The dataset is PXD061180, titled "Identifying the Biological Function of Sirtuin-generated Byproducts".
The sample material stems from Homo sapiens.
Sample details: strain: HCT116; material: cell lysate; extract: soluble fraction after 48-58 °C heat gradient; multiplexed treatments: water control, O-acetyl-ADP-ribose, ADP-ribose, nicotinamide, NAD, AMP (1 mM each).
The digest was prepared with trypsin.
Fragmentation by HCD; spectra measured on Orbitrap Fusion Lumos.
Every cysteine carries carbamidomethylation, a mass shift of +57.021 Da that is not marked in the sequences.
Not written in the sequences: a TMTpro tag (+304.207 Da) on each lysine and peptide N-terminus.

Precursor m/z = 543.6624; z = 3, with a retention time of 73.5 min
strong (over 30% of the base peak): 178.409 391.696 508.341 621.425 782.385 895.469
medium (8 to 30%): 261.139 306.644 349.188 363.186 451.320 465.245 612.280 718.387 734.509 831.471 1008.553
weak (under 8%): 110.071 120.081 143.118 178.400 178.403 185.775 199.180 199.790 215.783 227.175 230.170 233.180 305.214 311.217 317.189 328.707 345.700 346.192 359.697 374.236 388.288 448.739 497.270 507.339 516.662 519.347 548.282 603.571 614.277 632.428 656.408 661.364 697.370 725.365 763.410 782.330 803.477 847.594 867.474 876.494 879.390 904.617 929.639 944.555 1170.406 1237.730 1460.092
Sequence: CM[Oxidation]LGLLLGK - secure, 99%
Mods: oxidation on M2
Calculated mass: 1627.9651 Da
Precursor mass error: +0.2 ppm
Explained intensity: 63%
Backbone bonds with an ion: 8 of 8
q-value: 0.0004
From protein: DCN1-like protein 4 (DCUN1D4, Q92564)
Order not shown by the fragments: none
Peaks accounted for: 451.320: y1, 508.341: y2, 621.425: y3, 311.217: y3^2, 734.509: y4, 847.594: y5, 904.617: y6, 465.245: b1, 612.280: b2, 725.365: b3, 782.385: b4, 895.469: b5, 1008.553: b6, 548.282: b2-64, 661.364: b3-64, 718.387: b4-64, 831.471: b5-64, 944.555: b6-64, 697.370: a3, 867.474: a5, 199.180: internal LL-28, 227.175: internal LL, 305.214: whole tag